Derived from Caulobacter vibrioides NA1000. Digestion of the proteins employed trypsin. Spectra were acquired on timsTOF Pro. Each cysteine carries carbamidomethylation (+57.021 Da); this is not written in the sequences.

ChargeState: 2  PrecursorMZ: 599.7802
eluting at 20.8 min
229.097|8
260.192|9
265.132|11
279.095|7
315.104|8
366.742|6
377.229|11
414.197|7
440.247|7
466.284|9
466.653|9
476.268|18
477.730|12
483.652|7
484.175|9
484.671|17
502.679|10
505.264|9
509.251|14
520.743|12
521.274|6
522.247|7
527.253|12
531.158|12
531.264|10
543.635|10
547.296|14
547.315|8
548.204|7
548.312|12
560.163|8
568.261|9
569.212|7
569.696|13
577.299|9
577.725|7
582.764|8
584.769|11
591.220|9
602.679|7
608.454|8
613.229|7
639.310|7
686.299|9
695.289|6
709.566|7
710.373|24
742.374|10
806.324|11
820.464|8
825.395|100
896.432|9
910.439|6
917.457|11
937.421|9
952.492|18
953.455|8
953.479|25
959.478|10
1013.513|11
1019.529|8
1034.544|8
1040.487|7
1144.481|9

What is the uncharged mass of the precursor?
In daltons, 1197.546, from (m/z − 1.00728) × 2.

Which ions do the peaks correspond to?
[(260.192, "y2"), (476.268, "y4"), (520.743, "y9++"), (547.315, "y5"), (710.373, "y6"), (806.324, "b8-H2O"), (825.395, "y7"), (953.455, "y8"), (1040.487, "y9")]

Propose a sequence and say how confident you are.
SASQDYATDLK 99%

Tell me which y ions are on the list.
y2, y4, y5, y6, y7, y8 and y9.

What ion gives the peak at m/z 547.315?
m/z 547.315 is identified as y5, representing the last 5 residues (ATDLK), charge 1+.

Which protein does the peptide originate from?
TonB-dependent receptor (CCNA_03249, A0A0H3CBW4), residues 448 to 458.